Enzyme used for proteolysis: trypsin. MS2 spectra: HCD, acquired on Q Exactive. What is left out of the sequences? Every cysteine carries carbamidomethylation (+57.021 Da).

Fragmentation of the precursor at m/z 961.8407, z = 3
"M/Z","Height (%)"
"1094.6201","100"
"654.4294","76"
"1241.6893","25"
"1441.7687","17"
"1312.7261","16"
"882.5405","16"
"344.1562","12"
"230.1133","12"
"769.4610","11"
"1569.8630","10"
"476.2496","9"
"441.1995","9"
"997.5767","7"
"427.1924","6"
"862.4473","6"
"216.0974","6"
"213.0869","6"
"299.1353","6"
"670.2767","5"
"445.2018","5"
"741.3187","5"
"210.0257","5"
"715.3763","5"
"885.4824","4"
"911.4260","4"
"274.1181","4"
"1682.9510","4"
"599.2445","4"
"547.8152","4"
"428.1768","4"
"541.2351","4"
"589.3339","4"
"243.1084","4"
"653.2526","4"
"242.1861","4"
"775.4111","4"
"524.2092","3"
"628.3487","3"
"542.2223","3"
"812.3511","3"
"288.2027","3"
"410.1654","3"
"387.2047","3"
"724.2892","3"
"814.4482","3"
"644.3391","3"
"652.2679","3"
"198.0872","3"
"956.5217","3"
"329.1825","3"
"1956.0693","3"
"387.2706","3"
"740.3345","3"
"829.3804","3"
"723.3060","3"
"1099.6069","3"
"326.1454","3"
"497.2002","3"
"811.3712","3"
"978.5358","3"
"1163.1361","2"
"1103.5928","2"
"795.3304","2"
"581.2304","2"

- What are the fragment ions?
    288.2027 y2 +LR
  387.2706 y3 +V
  654.4294 y6 +PVA
  769.4610 y7 +D
  882.5405 y8 +I
  997.5767 y9 +D
  1094.6201 y10 +P
  547.8152 y10^2
  1241.6893 y11 +F
  1312.7261 y12 +A
  1441.7687 y13 +E
  1569.8630 y14 +K
  1682.9510 y15 +L
  1956.0693 y17 +SW
  978.5358 y17^2
  1163.1361 y22^2
  230.1133 b3 +TGA
  344.1562 b4 +N
  445.2018 b5 +T
  829.3804 b10
  326.1454 b4-H2O
  427.1924 b5-H2O
  428.1768 b5-NH3
  541.2351 b6-H2O
  542.2223 b6-NH3
  599.2445 b7-NH3
  670.2767 b8-NH3
  740.3345 b9-H2O
  741.3187 b9-NH3
  811.3712 b10-H2O
  812.3511 b10-NH3
  911.4260 b11-NH3
  198.0872 NT-H2O internal
  213.0869 PD internal
  216.0974 NT internal
  242.1861 LK internal
  243.1084 GAN internal
  274.1181 SW internal
  329.1825 KEA internal
  387.2047 SWL internal
  441.1995 PDID internal
  476.2496 KEAF internal

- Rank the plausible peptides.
  TGANTNGAAAVSWLKEAFPDIDPVAVLR
Est. probability: 99%
Runners-up: none close

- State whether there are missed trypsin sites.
  1 left uncut: after K15.

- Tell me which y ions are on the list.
  y2, y3, y6, y7, y8, y9, y10, y11, y12, y13, y14, y15, y17 and y22.